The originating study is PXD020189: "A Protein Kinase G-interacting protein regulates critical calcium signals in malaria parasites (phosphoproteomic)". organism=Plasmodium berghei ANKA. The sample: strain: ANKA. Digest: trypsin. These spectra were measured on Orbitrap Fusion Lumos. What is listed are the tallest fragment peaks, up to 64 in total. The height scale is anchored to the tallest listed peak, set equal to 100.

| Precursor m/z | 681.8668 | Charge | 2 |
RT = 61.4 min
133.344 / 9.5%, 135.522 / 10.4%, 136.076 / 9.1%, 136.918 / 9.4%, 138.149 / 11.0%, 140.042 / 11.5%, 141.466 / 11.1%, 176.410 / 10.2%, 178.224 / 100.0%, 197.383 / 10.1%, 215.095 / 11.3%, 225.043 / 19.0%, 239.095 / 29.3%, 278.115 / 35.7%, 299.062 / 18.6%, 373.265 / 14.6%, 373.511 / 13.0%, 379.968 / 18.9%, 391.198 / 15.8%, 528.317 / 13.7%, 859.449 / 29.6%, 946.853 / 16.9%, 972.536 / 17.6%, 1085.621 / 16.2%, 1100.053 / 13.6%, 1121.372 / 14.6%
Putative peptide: YNLLIEDIQNK [90%]
Mods: none
Molecular formula: C61H99N15O20
Calculated mass: 1361.7191 Da
Matched intensity: 25%
Bonds covered: 3 of 10
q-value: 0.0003
Protein: Uncharacterized protein (PBANKA_1360700, A0A509API2)
Protein positions: 1675-1685
Organism: Plasmodium berghei
Residues the ladder does not order: Y1-N2, I5-K11
Peaks accounted for: 136.076 Y immonium, 278.115 b2, 391.198 b3, 859.449 y7, 972.536 y8, 1085.621 y9